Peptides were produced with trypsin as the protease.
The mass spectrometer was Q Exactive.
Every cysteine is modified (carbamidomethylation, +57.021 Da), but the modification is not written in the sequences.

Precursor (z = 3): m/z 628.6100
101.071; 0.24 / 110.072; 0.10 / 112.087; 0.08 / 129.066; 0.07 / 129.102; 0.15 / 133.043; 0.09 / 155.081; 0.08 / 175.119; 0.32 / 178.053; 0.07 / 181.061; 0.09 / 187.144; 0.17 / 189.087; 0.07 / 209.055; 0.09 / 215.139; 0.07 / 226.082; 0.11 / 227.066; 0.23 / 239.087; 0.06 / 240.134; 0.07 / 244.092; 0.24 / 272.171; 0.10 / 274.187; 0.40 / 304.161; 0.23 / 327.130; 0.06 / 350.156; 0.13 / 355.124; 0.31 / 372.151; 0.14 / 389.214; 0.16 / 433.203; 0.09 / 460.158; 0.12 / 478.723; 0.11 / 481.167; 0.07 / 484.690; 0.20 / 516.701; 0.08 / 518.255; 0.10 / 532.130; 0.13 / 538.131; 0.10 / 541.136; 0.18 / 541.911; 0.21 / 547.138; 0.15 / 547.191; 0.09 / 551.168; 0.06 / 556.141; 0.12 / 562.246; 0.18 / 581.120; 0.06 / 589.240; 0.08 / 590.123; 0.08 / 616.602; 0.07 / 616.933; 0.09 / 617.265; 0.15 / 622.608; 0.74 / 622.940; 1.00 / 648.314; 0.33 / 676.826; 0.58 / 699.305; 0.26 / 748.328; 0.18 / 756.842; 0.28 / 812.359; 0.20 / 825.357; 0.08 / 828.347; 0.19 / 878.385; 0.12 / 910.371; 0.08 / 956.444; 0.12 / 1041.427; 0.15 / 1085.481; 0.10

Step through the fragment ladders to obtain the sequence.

For precursor m/z 628.6100 and charge 3+: neutral mass 1882.808 Da.

y ladder (C-terminus first), start = water + proton (19.018):
y1 175.119: +156.101 = R
y2 304.161: +129.042 = E
y3 433.203: +129.042 = E
y4 562.246: +129.043 = E
y5 699.305: +137.059 = H
y6 828.347: +129.042 = a mass that would fit E
y7 956.444: +128.097 = K
y8 1085.481: +129.037 = E
From the last y ion to the whole peptide (MH+): 798.33 = an unassigned stretch

b ions read from the N-terminal end; the starting point is a proton (1.007):
b2 244.092: +243.085 = a gap consistent with D + Q, or E + N, or G + W
b3 372.151: +128.059 = Q

The complement of y 1085.481 lies 427.19 from b 372.151: an unassigned stretch

Partial sequence: {243.085}Q{427.19}EK{129.042}HEEER.

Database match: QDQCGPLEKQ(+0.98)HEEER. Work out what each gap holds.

243.085 = QD (calculated 243.086)
427.19 = C(+57.02)GPL (calculated 427.189)
129.042 = Q(+0.98) (calculated 129.043)
Calculated mass 1882.812 Da; observed 1882.808 Da.

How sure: 0.99
Ion assignments: 175.119 is y1 +R | 304.161 is y2 +E | 433.203 is y3 +E | 562.246 is y4 +E | 699.305 is y5 +H | 350.156 is y5++ | 828.347 is y6 +Q(+0.98) | 956.444 is y7 +K | 478.723 is y7++ | 1085.481 is y8 +E | 648.314 is y10++ +PL | 676.826 is y11++ +G | 756.842 is y12++ +C | 878.385 is y14++ +DQ | 244.092 is b2 +QD | 372.151 is b3 +Q | 748.328 is y12-NH3++ | 812.359 is y13-NH3++ | 226.082 is b2-H2O | 227.066 is b2-NH3 | 355.124 is b3-NH3 | 910.371 is b8-H2O | 101.071 is a1 | 622.608 is prec-H2O+++ | 622.940 is prec-NH3+++ | 155.081 is internal GP | 110.072 is H immonium | 112.087 is R-NH3 immonium | 133.043 is C(cam) immonium